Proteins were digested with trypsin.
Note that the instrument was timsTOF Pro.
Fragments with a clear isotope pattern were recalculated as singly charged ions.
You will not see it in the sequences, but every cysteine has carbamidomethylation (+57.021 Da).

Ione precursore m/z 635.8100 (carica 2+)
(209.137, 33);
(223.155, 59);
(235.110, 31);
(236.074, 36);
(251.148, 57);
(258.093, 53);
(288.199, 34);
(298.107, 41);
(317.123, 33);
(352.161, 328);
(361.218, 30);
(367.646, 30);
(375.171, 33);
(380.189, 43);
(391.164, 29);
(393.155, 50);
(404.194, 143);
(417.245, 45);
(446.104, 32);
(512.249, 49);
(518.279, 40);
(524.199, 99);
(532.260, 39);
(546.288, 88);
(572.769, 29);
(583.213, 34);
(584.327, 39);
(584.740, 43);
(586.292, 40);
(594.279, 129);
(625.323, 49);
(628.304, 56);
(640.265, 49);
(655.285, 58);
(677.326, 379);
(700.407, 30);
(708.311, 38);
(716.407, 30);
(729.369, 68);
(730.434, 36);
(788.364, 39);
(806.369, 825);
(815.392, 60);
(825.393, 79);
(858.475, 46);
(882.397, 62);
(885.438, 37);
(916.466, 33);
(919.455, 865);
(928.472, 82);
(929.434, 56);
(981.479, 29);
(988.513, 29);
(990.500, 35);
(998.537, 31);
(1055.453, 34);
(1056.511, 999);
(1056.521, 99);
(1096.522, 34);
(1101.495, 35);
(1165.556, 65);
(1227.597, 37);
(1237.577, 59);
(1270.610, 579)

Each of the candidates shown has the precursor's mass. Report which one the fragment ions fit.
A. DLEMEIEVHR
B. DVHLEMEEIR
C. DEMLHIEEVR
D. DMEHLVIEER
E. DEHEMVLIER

Option B, DVHLEMEEIR. Matched b and y ions per candidate: 0 for A, 9 for B, 0 for C, 1 for D and 1 for E.

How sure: secure
Peak annotations: 1056.511 y8; 919.455 y7; 806.369 y6; 1270.610 precursor; 677.326 y5; 352.161 b3; 594.279 b5; 546.288 y4; 223.155 internal HL-CO; 251.148 internal HL; 417.245 y3; 380.189 internal HLE; 788.364 y6-H2O; 288.199 y2